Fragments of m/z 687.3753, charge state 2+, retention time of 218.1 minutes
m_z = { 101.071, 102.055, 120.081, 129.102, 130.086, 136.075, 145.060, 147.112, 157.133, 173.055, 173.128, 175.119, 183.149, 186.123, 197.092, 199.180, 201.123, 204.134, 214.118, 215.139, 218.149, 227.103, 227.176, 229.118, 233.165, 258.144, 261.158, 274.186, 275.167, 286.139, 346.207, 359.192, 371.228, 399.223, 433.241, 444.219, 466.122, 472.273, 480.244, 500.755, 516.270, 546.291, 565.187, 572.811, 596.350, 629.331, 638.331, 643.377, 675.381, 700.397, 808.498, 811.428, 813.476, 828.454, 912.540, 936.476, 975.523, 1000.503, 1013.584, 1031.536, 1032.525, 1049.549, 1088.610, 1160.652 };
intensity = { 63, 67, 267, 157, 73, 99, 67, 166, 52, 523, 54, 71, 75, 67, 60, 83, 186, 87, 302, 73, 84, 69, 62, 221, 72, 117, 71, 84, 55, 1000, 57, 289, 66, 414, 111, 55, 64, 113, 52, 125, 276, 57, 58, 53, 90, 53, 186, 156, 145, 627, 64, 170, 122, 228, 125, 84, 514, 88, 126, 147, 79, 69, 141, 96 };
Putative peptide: [Carbamyl]-EIIFQGPISAAGK (confident)
Formula: C62H100N16O19
Matched intensity: 60%
Cleavages seen: 10 of 12
Peaks accounted for: Imm-Q = 101.071, Imm-E = 102.055, Imm-F = 120.081, y1-H2O = 129.102, y1-NH3 = 130.086, a1 = 145.060, y1 = 147.112, b1 = 173.055, internal IS-CO = 173.128, y2-H2O = 186.123, internal II-CO = 199.180, internal IS = 201.123, y2 = 204.134, internal II = 227.176, internal IF-CO = 233.165, a2 = 258.144, internal IF = 261.158, b2 = 286.139, y4 = 346.207, a3 = 371.228, b3 = 399.223, y5 = 433.241, b4 = 546.291, y7 = 643.377, y8 = 700.397, y9-NH3 = 811.428, y9 = 828.454, y10 = 975.523, y11 = 1088.610

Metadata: Species sampled: Homo sapiens. Recorded for this sample: material: cell line; strain: 59M. The peptides come from proteins digested with trypsin. Ion dissociation was performed by HCD.